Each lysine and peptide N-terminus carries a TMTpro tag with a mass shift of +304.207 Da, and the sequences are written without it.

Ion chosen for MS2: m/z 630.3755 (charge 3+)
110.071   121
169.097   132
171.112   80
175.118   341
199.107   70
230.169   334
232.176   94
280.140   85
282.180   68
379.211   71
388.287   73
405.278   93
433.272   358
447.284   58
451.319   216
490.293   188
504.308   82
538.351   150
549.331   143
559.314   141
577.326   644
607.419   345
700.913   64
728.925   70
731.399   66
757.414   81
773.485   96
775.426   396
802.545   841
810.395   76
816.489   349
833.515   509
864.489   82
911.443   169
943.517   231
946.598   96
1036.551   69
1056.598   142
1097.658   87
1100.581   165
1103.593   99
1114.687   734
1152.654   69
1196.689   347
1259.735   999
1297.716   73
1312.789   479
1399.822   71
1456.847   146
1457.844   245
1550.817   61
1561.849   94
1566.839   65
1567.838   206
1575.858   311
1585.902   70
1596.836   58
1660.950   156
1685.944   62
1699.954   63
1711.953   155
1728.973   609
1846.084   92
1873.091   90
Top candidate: QGSPTPALPEKR
P(correct): 0.99
Not ruled out: none
Modified residues: only the fixed ones | Monoisotopic mass: 1888.1027 Da | Intensity explained: 49% | Backbone bonds with an ion: 8 of 11 | Protein match: Tensin-1 (Tns1, E9Q0S6) | Residues: 1533-1544 | Organism: Mus musculus | Neutral mass: 1888.105 Da | Order not shown by the fragments: P4-T5, P6-A7, P9-E10
Labelled peaks:
1114.687,y7+
577.326,b3+
833.515,y4+
1312.789,y9+
775.426,b5+
433.272,b1+
816.489,y4-NH3+
607.419,y2+
175.118,y1+
1457.844,y11+ 13C
943.517,b7+
490.293,b2+
1456.847,y11+
549.331,a3+
1056.598,b8+
559.314,b3-H2O+
169.097,int. PA
946.598,y5+
405.278,a1+
1097.658,y7-NH3+
757.414,b5-H2O+
171.112,int. PT-CO
1399.822,y10+
199.107,int. PT
728.925,y11++
282.180,int. PAL

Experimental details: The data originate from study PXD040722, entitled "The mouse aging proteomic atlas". Biological source: Mus musculus. Conditions of this sample: strain: C57BL/6J; genotype: wild type; mixed in run: ages 6, 15, 24 and 30 months. The proteins had been digested by trypsin. The data come from Orbitrap Fusion Lumos.